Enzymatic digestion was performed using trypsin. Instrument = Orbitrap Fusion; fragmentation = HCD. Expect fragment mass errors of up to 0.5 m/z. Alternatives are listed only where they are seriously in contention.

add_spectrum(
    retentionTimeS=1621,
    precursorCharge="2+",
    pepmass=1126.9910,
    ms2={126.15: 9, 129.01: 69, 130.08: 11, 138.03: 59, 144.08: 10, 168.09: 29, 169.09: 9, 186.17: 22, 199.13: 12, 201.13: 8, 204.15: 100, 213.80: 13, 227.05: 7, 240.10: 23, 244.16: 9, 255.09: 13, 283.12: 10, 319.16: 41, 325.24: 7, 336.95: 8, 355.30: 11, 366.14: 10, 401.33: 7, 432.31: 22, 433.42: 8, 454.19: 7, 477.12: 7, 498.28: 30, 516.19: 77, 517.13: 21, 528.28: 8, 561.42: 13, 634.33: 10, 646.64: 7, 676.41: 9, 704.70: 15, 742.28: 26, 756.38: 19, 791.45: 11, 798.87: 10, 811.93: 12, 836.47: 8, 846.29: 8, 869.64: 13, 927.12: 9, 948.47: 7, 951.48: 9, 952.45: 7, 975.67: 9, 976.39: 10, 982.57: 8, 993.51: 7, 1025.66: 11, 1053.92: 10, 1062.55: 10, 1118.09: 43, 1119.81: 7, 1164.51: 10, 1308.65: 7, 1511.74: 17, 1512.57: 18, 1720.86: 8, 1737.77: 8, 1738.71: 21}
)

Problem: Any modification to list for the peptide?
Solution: Yes, it carries acetylation on the N-terminus.

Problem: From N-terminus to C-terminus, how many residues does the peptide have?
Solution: Number of residues: 19.

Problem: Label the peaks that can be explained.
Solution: 204.15 [y2] | 319.16 [y3] | 432.31 [y4] | 561.42 [y5] | 676.41 [y6] | 791.45 [y7] | 1164.51 [y10] | 1511.74 [y13] | 756.38 [y13^2] | 1737.77 [y15] | 869.64 [y15^2] | 927.12 [y16^2] | 144.08 [b1] | 401.33 [b3] | 516.19 [b4] | 742.28 [b6] | 976.39 [b8] | 1025.66 [b17^2] | 1053.92 [b18^2] | 129.01 [y1-18] | 186.17 [y2-18] | 811.93 [y14-18^2] | 1720.86 [y15-17] | 255.09 [b2-18] | 498.28 [b4-18] | 948.47 [a8] | 1118.09 [parent-18^2] | 433.42 [y4 iso1] | 517.13 [b4 iso1] | 1512.57 [y13 iso1]

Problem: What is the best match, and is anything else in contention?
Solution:
#1 (+42.01)-TEKDPEPHLEEDDDELDGK 0.99

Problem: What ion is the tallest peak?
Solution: The ion y2 accounts for m/z 204.15: the last 2 residues (GK), charge 1+.

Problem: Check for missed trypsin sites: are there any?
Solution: 1, located after K3.

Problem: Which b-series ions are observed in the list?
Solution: b1, b3, b4, b6, b8, b17 and b18.